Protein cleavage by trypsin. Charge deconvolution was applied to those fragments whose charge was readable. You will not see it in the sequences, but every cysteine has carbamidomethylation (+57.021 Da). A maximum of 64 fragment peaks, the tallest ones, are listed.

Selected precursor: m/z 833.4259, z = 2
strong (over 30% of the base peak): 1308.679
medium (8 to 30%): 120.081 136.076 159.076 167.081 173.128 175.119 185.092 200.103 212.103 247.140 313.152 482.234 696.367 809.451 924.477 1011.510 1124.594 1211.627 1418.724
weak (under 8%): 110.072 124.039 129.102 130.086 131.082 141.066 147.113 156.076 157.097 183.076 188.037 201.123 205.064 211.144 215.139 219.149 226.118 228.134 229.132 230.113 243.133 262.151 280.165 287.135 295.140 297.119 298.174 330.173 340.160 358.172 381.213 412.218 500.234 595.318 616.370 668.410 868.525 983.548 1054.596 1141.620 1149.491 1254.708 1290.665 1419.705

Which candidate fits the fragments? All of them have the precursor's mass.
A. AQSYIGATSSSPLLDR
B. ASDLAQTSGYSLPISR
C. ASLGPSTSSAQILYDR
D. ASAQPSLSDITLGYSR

Candidate D.

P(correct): 99%
Peak assignments:
y1 175.119
y2 262.151
y4 482.234
y5 595.318
y6 696.367
y7 809.451
y8 924.477
y9 1011.510
y10 1124.594
y11 1211.627
y12 1308.679
b2 159.076
b3 230.113
b4 358.172
y12-H2O 1290.665
y13-H2O 1418.724
y13-NH3 1419.705
b2-H2O 141.066
b3-H2O 212.103
b4-H2O 340.160
a2 131.082
internal PS-CO 157.097
internal PS-H2O 167.081
internal SL-CO 173.128
internal PS 185.092
internal AQ 200.103
internal SL 201.123
internal IT 215.139
internal QP 226.118
internal PSL-H2O 280.165
internal SAQ 287.135
internal QPS-H2O 295.140
internal PSL 298.174
internal QPS 313.152
internal PSLSD 500.234
imm. Y 136.076